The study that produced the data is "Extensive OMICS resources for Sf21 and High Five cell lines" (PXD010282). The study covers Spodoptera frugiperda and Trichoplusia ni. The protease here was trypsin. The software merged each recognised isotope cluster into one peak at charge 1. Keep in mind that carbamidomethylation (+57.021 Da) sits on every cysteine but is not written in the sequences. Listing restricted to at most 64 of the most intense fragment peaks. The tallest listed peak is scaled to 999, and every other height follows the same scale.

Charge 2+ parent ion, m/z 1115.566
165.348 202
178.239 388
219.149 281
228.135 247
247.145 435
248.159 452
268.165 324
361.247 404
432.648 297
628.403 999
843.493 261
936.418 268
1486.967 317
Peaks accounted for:
248.159 → y2 +TK
361.247 → y3 +I
628.403 → y6 +PAV
843.493 → y8 +SQ
247.145 → b2 +VF
219.149 → a2
228.135 → internal-VQ
268.165 → internal-PAV
Suggested sequence: VFVQGQQNADNWSQPAVITK
Confidence: 0.90
Competing matches: none close
Calculated monoisotopic mass: 2229.1178 Da
Matched intensity: 70%
Protein match: Protein lin-54 homolog isoform X2 (LOC113507636, A0A7E5WZK9)
Position in protein: 273-292
Measured neutral mass: 2229.117 Da